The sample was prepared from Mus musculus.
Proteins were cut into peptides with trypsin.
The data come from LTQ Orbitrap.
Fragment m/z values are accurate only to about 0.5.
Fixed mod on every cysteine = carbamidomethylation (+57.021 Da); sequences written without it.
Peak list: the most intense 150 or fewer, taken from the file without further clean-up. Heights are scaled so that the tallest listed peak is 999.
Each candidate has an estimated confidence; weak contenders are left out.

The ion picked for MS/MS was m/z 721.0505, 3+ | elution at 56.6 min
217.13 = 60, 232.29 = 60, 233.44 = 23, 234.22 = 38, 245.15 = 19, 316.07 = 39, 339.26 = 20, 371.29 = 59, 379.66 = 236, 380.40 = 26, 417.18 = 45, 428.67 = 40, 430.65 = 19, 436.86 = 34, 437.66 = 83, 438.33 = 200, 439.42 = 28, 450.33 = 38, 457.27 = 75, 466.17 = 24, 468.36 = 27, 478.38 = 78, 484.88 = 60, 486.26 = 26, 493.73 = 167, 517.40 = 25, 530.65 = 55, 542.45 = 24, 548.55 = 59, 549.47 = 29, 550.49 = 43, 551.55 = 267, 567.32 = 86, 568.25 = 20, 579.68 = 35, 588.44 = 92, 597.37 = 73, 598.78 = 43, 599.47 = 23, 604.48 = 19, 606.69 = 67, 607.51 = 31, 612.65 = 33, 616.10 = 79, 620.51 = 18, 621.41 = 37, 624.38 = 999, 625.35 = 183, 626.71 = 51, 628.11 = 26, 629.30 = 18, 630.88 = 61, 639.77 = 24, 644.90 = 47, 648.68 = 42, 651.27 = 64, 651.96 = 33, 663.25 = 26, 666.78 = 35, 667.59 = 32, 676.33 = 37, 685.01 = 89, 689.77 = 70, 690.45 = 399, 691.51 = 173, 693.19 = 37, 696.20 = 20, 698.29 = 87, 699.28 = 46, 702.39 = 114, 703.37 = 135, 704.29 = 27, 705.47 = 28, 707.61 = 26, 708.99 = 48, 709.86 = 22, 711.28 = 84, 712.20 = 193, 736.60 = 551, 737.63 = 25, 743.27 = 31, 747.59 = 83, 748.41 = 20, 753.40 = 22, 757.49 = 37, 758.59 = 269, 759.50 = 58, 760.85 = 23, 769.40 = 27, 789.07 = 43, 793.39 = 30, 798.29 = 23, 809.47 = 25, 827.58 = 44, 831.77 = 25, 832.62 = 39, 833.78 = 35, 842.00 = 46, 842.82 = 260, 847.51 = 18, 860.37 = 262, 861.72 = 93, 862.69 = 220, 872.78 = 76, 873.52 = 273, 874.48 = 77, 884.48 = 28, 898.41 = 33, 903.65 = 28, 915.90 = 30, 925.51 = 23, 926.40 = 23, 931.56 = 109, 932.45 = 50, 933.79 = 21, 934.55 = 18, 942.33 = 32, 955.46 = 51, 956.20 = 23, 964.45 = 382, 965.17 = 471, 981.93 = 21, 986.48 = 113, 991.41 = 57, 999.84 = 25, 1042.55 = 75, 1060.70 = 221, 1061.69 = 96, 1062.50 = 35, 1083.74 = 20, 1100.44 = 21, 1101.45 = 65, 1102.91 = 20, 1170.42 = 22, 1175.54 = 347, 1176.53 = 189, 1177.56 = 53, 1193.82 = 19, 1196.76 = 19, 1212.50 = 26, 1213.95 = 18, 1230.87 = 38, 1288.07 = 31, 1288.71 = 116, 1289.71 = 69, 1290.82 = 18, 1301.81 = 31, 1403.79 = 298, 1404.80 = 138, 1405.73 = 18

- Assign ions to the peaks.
  339.26 [y3] | 438.33 [y4] | 567.32 [y5] | 624.38 [y6] | 758.59 [y7] | 873.52 [y8] | 986.48 [y9] | 551.55 [y10^2+] | 1301.81 [y12] | 736.60 [y14^2+] | 842.82 [y16^2+] | 964.45 [y18^2+] | 478.38 [b4] | 690.45 [b6] | 931.56 [b9] | 1060.70 [b10] | 1175.54 [b11] | 588.44 [b11^2+] | 1288.71 [b12] | 644.90 [b12^2+] | 1403.79 [b13] | 702.39 [b13^2+] | 862.69 [b16^2+] | 439.42 [y4 iso1] | 568.25 [y5 iso1] | 625.35 [y6 iso1] | 691.51 [b6 iso1] | 759.50 [y7 iso1] | 874.48 [y8 iso1] | 932.45 [b9 iso1] | 1061.69 [b10 iso1] | 1176.53 [b11 iso1] | 1289.71 [b12 iso1] | 1404.80 [b13 iso1]

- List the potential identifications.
  AR(+6)PFPDGLAEDIDK(+6)GEVSAR(+6) (high)

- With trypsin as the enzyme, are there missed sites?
  There are none.

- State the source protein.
  Elongation factor 2 (Eef2, P58252), residues 606 to 625.

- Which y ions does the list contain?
  y3, y4, y5, y6, y7, y8, y9, y10, y12, y14, y16 and y18.